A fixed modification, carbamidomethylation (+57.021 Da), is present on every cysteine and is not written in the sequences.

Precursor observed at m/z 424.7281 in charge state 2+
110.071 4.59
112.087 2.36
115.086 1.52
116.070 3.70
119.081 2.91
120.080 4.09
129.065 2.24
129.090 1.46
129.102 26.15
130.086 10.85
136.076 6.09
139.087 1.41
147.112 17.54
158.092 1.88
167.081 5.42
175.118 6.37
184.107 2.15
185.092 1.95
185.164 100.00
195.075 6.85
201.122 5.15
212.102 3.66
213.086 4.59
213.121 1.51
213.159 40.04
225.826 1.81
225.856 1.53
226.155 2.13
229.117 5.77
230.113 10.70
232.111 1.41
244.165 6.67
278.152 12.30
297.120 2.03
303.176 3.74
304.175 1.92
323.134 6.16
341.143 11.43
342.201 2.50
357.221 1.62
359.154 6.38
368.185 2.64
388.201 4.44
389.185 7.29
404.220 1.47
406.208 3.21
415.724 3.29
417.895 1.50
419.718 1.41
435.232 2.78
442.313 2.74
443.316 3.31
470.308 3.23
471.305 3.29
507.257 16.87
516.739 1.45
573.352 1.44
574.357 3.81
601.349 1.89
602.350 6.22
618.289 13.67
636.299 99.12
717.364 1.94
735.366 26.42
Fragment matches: 147.112 [y1+], 278.152 [y2+], 406.208 [y3+], 507.257 [y4+], 636.299 [y5+], 735.366 [y6+], 368.185 [y6++], 213.159 [b2+], 342.201 [b3+], 129.102 [y1-H2O+], 130.086 [y1-NH3+], 388.201 [y3-H2O+], 389.185 [y3-NH3+], 618.289 [y5-H2O+], 717.364 [y6-H2O+], 185.164 [a2+], 415.724 [prec-H2O++], 201.122 [internal VE-CO], 212.102 [internal TQ-H2O], 229.117 [internal VE], 230.113 [internal TQ], 341.143 [internal ETQ-H2O], 359.154 [internal ETQ]
Peptide candidates:
- LVETQMK, secure, 99%
Chemical formula: C36H65N9O12S | Error: -6.7 ppm | Intensity explained: 78% | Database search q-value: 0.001 | Precursor neutral mass: 847.442 Da | Termini: one end was not made by the enzyme | Residues whose order the peaks leave open: none

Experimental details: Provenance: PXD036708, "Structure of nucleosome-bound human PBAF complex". Sample species: Homo sapiens. Experimental condition: strain: Expi293F; material: purified recombinant PBAF complex bound to acetylated nucleosome; treatment: DSS cross-linking with ADP-BeF3. Digested with trypsin. Fragmentation by HCD; spectra measured on Q Exactive.